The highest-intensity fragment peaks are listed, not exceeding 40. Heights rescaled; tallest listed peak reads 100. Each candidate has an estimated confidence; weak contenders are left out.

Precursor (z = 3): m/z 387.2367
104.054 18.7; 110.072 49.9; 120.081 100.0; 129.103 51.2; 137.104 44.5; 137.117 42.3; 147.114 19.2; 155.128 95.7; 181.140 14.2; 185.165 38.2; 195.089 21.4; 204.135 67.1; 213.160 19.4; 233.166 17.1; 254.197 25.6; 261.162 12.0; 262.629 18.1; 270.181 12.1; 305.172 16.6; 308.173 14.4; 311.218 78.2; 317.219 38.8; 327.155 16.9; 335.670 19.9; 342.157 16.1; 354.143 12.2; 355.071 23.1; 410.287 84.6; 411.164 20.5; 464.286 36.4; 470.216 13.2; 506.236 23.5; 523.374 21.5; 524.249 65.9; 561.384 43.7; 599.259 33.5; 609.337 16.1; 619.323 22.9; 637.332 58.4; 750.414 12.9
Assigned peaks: 155.128 -> y1 | 410.287 -> y4 | 311.218 -> y3 | 524.249 -> b5 | 637.332 -> b6 | 110.072 -> H immonium | 137.117 -> y1-H2O | 185.165 -> int. LV-CO | 254.197 -> y2 | 506.236 -> b5-H2O | 619.323 -> b6-H2O | 523.374 -> y5 | 195.089 -> int. GH | 411.164 -> int. GHTD | 213.160 -> int. LV | 262.629 -> b5 2+ | 609.337 -> a6 | 308.173 -> b3 | 750.414 -> b7 | 354.143 -> int. HTD | 270.181 -> int. LVG
Matches:
1) LGHTDILVGVK(+8.01) | 99%
PTMs: a heavy SILAC label on K11
Mass error: +2.6 ppm
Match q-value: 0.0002
Measured neutral mass: 1158.688 Da
Stretches of unproven order: L1-H3, T4-D5

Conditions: Sample source (organism): Homo sapiens. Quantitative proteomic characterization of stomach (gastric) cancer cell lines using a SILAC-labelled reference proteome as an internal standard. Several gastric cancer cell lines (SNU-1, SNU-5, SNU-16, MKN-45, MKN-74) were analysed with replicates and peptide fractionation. Recorded for this sample: strain: SNU-16; material: cells; health: stomach cancer; fraction: fraction 6. The protein sample was treated with trypsin for digestion. Data were collected with HCD fragmentation on Q Exactive.